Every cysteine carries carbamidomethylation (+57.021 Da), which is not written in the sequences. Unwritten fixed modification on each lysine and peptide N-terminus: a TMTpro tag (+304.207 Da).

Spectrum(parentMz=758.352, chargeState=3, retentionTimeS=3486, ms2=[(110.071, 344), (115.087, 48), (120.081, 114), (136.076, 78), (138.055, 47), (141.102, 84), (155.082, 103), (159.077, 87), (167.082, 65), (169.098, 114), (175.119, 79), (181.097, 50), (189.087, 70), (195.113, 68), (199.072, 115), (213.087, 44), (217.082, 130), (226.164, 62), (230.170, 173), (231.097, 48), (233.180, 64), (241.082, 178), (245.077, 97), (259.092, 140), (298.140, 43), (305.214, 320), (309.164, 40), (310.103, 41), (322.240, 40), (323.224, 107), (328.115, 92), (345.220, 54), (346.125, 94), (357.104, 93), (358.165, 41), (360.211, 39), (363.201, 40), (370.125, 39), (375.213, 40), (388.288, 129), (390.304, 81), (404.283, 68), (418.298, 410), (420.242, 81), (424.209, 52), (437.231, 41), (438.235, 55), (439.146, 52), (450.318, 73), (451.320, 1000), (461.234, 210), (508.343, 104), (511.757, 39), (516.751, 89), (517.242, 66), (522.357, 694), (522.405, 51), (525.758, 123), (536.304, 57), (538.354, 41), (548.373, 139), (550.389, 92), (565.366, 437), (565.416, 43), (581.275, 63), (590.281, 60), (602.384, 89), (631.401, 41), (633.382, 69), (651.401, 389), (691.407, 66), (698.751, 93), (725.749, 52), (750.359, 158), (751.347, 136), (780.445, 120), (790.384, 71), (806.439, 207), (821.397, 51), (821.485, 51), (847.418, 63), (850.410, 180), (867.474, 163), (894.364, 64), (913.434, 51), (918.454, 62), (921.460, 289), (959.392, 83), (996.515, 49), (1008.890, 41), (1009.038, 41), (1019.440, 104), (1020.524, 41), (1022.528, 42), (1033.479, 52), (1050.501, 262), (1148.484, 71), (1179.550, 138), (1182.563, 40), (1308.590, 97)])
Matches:
- LFGS(ph)DDEEESEEAK (prob. 99%)
Modified residues: phosphorylation on S4
Calculated monoisotopic mass: 2272.0281 Da
Share of listed intensity explained: 53%
Cleavages seen: 10 of 13
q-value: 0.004
Protein match: Elongation factor 1-beta (EEF1B2, P24534)
Residues: 103-116
Stretches of unproven order: G3-D6
Fragment annotation: 451.320 = y(1) | 522.357 = y(2) | 565.366 = b(2) | 418.298 = b(1) | 651.401 = y(3) | 305.214 = cleaved tag | 921.460 = b(6)-H3PO4 | 1050.501 = b(7)-H3PO4 | 806.439 = b(5)-H3PO4 | 241.082 = internal-EE-H2O | 867.474 = y(5) | 259.092 = internal-EE | 1179.550 = b(8)-H3PO4 | 217.082 = internal-ES | 780.445 = y(4) | 199.072 = internal-ES-H2O | 120.081 = immonium F | 1019.440 = b(6) | 1308.590 = b(9)-H3PO4 | 245.077 = internal-DE | 346.125 = internal-EES | 328.115 = internal-EES-H2O | 390.304 = a(1) | 1148.484 = b(7) | 189.087 = internal-ES-CO | 691.407 = b(4)-H3PO4 | 226.164 = y(1)²⁺ | 996.515 = y(6) | 231.097 = internal-EE-CO

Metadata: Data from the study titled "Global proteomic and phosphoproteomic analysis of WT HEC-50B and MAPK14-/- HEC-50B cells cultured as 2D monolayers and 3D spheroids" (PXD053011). The analysed material came from Homo sapiens. The sample: strain: HEC-50B; material: cells; time: 12 days culture; extract: phosphopeptides (Fe-NTA enrichment); mixed conditions: wild type and MAPK14 knockout, 2D monolayer and 3D spheroid; fraction: 1. Proteolysis: trypsin. Mass spectrometer: Orbitrap Exploris 480. Fragmentation method: HCD.